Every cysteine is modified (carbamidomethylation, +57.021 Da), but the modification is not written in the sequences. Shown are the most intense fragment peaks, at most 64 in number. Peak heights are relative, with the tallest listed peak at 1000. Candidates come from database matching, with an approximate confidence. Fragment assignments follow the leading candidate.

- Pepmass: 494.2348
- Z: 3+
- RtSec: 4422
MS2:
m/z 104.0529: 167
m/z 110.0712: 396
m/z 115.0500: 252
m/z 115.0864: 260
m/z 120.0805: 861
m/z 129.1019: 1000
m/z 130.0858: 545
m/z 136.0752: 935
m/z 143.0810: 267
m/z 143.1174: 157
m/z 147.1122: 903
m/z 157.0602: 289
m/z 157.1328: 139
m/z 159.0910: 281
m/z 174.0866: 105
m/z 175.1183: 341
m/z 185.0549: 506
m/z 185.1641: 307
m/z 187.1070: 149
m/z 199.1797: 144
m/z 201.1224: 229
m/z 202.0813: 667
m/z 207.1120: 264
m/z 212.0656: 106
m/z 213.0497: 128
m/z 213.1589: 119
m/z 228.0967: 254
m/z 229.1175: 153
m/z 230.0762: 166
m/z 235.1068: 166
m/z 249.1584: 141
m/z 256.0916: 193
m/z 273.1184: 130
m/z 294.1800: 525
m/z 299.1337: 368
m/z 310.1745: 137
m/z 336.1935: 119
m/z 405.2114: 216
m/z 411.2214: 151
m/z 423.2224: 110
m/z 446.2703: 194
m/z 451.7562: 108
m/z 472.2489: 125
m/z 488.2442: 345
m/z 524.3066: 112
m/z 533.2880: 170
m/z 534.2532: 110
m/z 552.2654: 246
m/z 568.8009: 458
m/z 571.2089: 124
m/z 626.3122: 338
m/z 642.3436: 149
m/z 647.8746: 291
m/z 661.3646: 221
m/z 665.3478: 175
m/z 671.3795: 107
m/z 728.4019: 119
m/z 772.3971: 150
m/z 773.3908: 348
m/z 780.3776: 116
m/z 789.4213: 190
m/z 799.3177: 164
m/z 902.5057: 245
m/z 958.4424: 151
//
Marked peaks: 129.1019 -> y(1)-H2O, 147.1122 -> y(1), 120.0805 -> Imm-F, 202.0813 -> a(2), 130.0858 -> y(1)-NH3, 294.1800 -> y(2), 568.8009 -> y(9)++, 626.3122 -> y(10)++, 552.2654 -> y(4), 405.2114 -> y(3)-H2O, 665.3478 -> y(5), 230.0762 -> b(2), 799.3177 -> b(7)-NH3, 213.0497 -> b(2)-NH3, 472.2489 -> int. DSRI, 571.2089 -> b(5)-NH3, 780.3776 -> y(6), 534.2532 -> y(4)-H2O, 423.2224 -> y(3), 212.0656 -> b(2)-H2O
What it could be:
1) DNDSRIDLEEFK [confident]
Modified residues: none; Formula: C62H97N17O25; Monoisotopic mass: 1479.6842 Da; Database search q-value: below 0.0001; From protein: Plastin-3 (LOC115568982, A0A671WPF7); Position in protein: 45-56; Species: Sparus aurata; Precursor neutral mass: 1479.683 Da; Residues the ladder does not order: D1-N2, S4-I6
Apparently also in the isolation window: SNAAAYLQHLTYK [z=3] - 273.1184 -> b(3), 310.1745 -> y(2), 411.2214 -> y(3), 524.3066 -> y(4), 661.3646 -> y(5), 789.4213 -> y(6), 902.5057 -> y(7)

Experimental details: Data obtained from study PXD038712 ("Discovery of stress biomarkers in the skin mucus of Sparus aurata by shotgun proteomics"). Sample: Sparus aurata. Conditions of this sample: material: skin mucus; treatment: hypoxia. The proteins had been digested by trypsin. What were the spectra measured on? Q Exactive.